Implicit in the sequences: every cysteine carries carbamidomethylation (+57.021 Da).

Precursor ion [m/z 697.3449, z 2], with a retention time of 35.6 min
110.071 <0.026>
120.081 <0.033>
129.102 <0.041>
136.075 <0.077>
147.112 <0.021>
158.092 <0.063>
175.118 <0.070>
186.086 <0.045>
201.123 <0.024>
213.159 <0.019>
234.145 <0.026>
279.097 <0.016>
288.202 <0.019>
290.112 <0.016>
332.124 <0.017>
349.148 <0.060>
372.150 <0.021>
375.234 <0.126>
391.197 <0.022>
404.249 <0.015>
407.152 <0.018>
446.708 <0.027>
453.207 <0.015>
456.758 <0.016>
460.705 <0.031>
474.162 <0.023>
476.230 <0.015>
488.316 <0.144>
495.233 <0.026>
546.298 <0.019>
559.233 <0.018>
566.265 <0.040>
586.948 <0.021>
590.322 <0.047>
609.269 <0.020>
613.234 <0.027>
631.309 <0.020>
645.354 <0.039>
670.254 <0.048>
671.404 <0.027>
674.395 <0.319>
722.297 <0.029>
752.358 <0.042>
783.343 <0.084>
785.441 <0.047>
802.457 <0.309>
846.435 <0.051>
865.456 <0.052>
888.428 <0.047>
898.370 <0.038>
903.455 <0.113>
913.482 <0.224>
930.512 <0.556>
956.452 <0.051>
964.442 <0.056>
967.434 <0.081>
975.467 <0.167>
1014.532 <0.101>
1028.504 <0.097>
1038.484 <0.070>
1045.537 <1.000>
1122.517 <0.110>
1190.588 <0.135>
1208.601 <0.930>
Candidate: NAYDQQWLSLR
How sure: very high, 99%
Could also be: none
Modifications: none
Explained intensity: 70%
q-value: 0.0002
Precursor neutral mass: 1392.675 Da
Order not shown by the fragments: N1-A2
Identified fragments: 136.075: imm(Y), 158.092: a2, 175.118: y1, 186.086: b2, 201.123: internal LS, 279.097: internal YD, 288.202: y2, 332.124: b3-NH3, 349.148: b3, 372.150: internal DQQ, 375.234: y3, 407.152: internal YDQ, 456.758: y7-H2O^2, 488.316: y4, 674.395: y5, 802.457: y6, 913.482: y7-NH3, 930.512: y7, 1028.504: y8-NH3, 1045.537: y8, 1190.588: y9-H2O, 1208.601: y9

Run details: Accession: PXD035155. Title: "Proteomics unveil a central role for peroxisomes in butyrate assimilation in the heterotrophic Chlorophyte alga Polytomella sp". The sample was sourced from Polytomella sp. SAG 198.80. Experimental condition: strain: SAG 198.80; material: cells; medium: HBP medium with butyrate (1 gC/L); time: exponential growth phase. Proteolytic enzyme: trypsin. The instrument used was Q Exactive HF.